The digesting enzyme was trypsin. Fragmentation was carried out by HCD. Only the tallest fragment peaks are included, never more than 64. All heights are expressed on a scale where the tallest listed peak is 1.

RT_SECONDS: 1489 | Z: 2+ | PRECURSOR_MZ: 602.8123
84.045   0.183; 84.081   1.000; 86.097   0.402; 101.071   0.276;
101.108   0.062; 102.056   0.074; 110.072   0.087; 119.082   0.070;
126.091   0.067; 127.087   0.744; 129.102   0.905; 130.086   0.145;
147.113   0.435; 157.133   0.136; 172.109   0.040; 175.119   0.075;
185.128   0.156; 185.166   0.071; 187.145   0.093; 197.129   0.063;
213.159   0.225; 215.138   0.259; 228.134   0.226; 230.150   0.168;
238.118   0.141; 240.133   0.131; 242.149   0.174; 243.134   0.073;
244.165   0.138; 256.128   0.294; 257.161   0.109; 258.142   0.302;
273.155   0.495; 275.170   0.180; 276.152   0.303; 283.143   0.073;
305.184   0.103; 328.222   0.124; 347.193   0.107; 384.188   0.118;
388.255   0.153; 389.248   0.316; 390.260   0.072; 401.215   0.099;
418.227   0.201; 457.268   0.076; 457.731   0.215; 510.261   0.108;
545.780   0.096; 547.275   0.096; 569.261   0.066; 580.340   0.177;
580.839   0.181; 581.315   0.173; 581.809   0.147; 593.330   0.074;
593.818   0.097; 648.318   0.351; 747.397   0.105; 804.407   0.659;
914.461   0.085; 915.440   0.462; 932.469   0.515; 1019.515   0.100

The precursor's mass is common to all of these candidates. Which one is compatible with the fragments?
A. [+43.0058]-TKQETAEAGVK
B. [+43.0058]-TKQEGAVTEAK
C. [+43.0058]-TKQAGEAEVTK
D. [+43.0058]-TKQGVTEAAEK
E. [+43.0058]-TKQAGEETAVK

D.

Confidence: 0.99
Annotation: 147.113 y1 | 276.152 y2 | 347.193 y3 | 418.227 y4 | 547.275 y5 | 648.318 y6 | 747.397 y7 | 804.407 y8 | 932.469 y9 | 273.155 b2 | 401.215 b3 | 129.102 y1-H2O | 130.086 y1-NH3 | 258.142 y2-H2O | 914.461 y9-H2O | 915.440 y9-NH3 | 457.731 y9-H2O++ | 256.128 b2-NH3 | 384.188 b3-NH3 | 593.818 prec-H2O++ | 84.045 immonium E-H2O | 84.081 immonium K-NH3 | 101.071 immonium Q | 101.108 immonium K | 102.056 immonium E